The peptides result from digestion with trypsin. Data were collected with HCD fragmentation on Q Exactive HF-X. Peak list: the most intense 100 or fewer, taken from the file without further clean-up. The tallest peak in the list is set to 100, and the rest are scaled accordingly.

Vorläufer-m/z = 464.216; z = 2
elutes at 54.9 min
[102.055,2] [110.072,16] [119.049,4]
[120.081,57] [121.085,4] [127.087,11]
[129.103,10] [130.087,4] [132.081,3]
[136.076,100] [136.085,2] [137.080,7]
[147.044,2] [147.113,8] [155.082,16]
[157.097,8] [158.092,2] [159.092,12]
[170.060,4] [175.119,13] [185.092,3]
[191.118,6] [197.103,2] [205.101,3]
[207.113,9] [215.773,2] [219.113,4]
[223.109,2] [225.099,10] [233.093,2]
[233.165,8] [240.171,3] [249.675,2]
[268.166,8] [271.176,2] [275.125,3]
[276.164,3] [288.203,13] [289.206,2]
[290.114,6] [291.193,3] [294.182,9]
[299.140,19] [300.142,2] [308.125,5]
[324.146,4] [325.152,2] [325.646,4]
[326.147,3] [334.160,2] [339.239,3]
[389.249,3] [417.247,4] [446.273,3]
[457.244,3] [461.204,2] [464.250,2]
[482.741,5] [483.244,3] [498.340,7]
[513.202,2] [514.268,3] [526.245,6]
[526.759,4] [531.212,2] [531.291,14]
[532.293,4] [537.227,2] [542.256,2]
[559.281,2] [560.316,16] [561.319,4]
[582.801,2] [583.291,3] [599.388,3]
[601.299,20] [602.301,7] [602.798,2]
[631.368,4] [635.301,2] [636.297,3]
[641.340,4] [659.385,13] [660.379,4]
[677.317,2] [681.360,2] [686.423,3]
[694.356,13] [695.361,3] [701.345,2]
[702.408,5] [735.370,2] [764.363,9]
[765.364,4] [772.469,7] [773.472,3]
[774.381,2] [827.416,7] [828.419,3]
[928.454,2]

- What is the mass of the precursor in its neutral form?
  Multiplying (m/z − 1.00728) by 2 gives a neutral mass of 926.417 Da.

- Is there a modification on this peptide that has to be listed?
  No.

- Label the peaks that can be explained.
  imm. F = 120.081, imm. F M+1 = 121.085, y1-18 = 129.103, y1-17 = 130.087, imm. Y = 136.076, imm. Y M+1 = 137.080, y1 = 147.113, int(YGS-18) = 290.114, y2 = 294.182, a2 = 299.140, a2 M+1 = 300.142, int(YGS) = 308.125, y3 = 457.244, y5-18 = 583.291, y5 = 601.299, y5 M+1 = 602.301, y6 = 764.363, y6 M+1 = 765.364

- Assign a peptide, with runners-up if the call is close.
    YYGSYFK	0.99
Apparently also in the isolation window: GPLVNASLR (2+, m/z 463.78): b2 = 155.082, y1 = 175.119, b3 = 268.166, y2 = 288.203, y4 = 446.273, y5 = 560.316, y6 = 659.385, y7 = 772.469